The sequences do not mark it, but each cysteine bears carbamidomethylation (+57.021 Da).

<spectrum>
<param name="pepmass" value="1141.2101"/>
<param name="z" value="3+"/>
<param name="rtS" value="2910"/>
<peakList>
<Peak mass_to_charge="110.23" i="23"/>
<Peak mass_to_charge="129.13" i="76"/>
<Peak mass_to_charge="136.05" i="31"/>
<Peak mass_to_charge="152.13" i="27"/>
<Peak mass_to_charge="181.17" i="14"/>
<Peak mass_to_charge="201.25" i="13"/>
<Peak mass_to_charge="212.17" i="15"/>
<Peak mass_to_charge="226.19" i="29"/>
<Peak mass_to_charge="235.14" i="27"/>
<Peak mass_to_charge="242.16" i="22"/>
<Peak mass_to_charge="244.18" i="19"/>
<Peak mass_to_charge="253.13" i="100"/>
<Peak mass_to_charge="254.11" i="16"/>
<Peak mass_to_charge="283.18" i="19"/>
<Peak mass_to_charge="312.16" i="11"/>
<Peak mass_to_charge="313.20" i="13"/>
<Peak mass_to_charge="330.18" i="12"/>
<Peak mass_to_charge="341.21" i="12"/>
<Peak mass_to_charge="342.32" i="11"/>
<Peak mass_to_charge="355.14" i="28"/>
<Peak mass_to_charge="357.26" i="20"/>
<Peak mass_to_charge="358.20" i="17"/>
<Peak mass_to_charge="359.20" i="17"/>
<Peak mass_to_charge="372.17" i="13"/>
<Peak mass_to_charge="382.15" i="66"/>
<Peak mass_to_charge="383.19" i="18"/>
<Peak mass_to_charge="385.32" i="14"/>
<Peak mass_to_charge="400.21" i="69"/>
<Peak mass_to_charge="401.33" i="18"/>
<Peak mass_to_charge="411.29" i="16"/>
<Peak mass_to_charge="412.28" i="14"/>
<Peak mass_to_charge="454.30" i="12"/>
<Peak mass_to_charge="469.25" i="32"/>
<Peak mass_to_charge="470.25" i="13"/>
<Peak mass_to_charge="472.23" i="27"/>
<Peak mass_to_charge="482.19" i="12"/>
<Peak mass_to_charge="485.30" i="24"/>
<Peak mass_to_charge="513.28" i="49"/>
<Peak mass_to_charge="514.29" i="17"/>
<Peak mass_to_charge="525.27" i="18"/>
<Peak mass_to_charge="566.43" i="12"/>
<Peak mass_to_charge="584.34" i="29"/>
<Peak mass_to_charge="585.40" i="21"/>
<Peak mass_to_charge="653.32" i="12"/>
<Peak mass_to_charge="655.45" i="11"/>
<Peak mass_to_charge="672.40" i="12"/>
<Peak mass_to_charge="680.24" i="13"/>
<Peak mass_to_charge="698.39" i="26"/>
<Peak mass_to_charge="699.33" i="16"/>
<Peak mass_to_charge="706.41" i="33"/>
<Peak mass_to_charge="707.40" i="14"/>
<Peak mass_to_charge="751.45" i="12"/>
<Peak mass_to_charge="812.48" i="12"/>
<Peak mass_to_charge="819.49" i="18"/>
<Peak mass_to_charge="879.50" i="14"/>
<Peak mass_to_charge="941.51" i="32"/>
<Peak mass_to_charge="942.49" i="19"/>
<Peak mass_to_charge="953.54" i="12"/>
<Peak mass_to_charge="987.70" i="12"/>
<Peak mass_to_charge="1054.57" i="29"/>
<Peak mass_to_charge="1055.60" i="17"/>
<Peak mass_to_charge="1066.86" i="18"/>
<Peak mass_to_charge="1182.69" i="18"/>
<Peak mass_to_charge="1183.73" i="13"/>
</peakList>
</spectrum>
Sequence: HDFIANGGELKPQENPNAQAIQDDLKDIDSE
Estimated probability: 0.90
Elemental formula: C145H225N41O55
Calculated monoisotopic mass: 3420.6070 Da
Error: +0.4 ppm
Explained intensity: 49%
Backbone bonds with an ion: 14 of 30
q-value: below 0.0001
Protein's organism: Escherichia coli
Precursor neutral mass: 3420.608 Da
Order not shown by the fragments: H1-D2, P12-A20, I21-Q22, K26-D29, S30-E31
Labelled peaks: y2 (235.14); b2 (253.13); a3 (372.17); b3-18 (382.15); b3-18 13C (383.19); b3 (400.21); b3 13C (401.33); a4 (485.30); b4 (513.28); b4 13C (514.29); y9^2 (525.27); b5 (584.34); b6 (698.39); y6 (706.41); y6 13C (707.40); b8 (812.48); y7 (819.49); b9 (941.51); b9 13C (942.49); b10 (1054.57); b10 13C (1055.60); b20^2 (1066.86); b11 (1182.69); b11 13C (1183.73)

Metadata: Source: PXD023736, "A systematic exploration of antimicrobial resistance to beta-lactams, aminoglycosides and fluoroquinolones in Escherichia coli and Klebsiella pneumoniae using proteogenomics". Species of origin: Escherichia coli. Conditions of this sample: material: cell pellet; medium: Mueller-Hinton II broth; time: overnight culture. Proteolysis: trypsin. The fragmentation method was HCD, and the measurements were made on Orbitrap Fusion Lumos. MS2 resolution: low (0.5 m/z tolerance).